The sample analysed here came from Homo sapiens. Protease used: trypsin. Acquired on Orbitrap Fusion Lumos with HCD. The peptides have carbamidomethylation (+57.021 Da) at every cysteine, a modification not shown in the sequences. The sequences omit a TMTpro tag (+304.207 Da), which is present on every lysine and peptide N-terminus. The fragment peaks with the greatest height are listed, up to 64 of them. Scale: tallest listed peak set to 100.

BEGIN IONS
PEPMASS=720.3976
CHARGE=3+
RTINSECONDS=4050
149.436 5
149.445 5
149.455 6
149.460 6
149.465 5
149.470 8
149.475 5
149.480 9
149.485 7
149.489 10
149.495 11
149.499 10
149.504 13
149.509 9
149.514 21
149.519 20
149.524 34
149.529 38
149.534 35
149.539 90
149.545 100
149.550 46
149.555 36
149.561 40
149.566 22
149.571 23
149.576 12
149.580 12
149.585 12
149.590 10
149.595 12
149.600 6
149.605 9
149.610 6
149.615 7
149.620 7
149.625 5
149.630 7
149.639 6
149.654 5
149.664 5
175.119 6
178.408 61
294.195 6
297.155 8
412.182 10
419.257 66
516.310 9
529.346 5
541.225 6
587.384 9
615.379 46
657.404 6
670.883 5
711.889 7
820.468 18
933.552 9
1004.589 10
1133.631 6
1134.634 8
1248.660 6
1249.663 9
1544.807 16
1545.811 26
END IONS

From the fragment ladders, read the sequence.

Converting the precursor at m/z 720.3976 (3+) to neutral mass gives 2158.171 Da.

y ladder as read from the C-terminus, with water plus a proton (19.018) as the base:
y1 175.119: +156.101 = R
y 529.346: +354.227 = an open gap
y 657.404: +128.058 = Q
y 820.468: +163.064 = Y
y 933.552: +113.084 = L/I
y 1004.589: +71.037 = A
y 1133.631: +129.042 = E
y 1248.660: +115.029 = D
y 1544.807: +296.147 = an open gap
Spacing between the final y ion and MH+: 614.37 = an open gap

b series, reading in from the N-terminus, initial value a proton (1.007):
b1 419.257: +418.250 = N with the terminal +304.21
b2 516.310: +97.053 = P
b3 615.379: +99.069 = V

Combined: NPV[296.147 Da]DEALYQ[354.227 Da]R. These steps give only the mass of each gap. Mass does not tell L from I, so L stands for either.

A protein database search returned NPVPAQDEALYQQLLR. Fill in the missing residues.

PAQ weighs 296.148, for the gap of 296.147.
QLL weighs 354.227, for the gap of 354.227.
The whole peptide comes to 2158.171 Da, against 2158.171 measured.

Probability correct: 99%
Peak annotations: 175.119 y1, 529.346 y4, 657.404 y5, 820.468 y6, 933.552 y7, 1004.589 y8, 1133.631 y9, 1248.660 y10, 1544.807 y13, 419.257 b1, 516.310 b2, 615.379 b3, 587.384 a3, 1134.634 y9 isotope, 1249.663 y10 isotope, 1545.811 y13 isotope